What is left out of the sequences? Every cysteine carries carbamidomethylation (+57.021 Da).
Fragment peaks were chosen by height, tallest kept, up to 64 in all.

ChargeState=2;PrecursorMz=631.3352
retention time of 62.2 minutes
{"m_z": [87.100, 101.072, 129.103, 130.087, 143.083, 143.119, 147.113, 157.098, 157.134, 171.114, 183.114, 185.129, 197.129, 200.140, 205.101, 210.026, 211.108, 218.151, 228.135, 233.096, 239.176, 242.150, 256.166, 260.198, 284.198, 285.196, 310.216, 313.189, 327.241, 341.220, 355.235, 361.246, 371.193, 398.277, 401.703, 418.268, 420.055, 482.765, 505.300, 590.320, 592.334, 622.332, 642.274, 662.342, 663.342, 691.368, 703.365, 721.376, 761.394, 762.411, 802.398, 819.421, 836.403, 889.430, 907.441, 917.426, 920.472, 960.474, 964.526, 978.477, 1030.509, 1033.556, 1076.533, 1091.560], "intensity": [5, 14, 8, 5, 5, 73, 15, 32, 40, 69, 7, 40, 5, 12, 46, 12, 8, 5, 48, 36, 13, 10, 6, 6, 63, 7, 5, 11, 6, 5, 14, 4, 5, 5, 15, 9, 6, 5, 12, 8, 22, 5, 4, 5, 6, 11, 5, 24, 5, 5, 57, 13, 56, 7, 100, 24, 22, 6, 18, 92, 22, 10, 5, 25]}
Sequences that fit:
1) GILAADESSGTIK - medium
2) GLLAADESSGTIK - very low
Measured neutral mass: 1260.656 Da
Peak annotations (first sequence):
| m/z | ion |
|---|---|
| 129.10 | y1-H2O |
| 130.09 | y1-NH3 |
| 143.08 | int AA |
| 143.12 | a2 |
| 147.11 | y1 |
| 157.13 | int LA-CO |
| 171.11 | b2 |
| 185.13 | int LA |
| 256.17 | int LAA |
| 260.20 | y2 |
| 284.20 | b3 |
| 327.24 | a4 |
| 355.24 | b4 |
| 361.25 | y3 |
| 371.19 | int LAAD |
| 418.27 | y4 |
| 505.30 | y5 |
| 592.33 | y6 |
| 622.33 | prec-H2O++ |
| 703.37 | y7-H2O |
| 721.38 | y7 |
| 836.40 | y8 |
| 889.43 | y9-H2O |
| 907.44 | y9 |
| 960.47 | y10-H2O |
| 978.48 | y10 |
| 1091.56 | y11 |

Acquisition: Peptides were produced with trypsin as the protease. Instrument for these spectra: Q Exactive.